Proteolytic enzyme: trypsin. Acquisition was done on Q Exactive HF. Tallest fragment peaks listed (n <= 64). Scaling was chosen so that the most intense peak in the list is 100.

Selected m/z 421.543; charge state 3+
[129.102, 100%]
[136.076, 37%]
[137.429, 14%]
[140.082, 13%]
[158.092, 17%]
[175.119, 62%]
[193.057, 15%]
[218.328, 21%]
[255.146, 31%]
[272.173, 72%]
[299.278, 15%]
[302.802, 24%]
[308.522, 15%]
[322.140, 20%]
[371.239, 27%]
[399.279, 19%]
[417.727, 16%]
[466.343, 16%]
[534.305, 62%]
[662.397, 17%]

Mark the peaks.
ion	m/z
y1	175.119
y2	272.173
y3	371.239
y4	534.305
y5	662.397
y7^2+	417.727
y1-NH3	158.092
y2-NH3	255.146
immonium Y	136.076

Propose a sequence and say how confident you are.
1) NEANGDKYVPR, 99%

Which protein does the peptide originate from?
Tubulin beta chain (IFM46972_07774, A0A8H3P4N9, Aspergillus udagawae), residues 72 to 82 (shared; other genes: 17).

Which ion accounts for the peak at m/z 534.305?
m/z 534.305 is labelled y4, which refers to the last 4 residues (YVPR), charge 1+.

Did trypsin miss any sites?
Yes, 1; the enzyme did not cut after K7.

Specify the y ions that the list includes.
y1, y2, y3, y4, y5 and y7.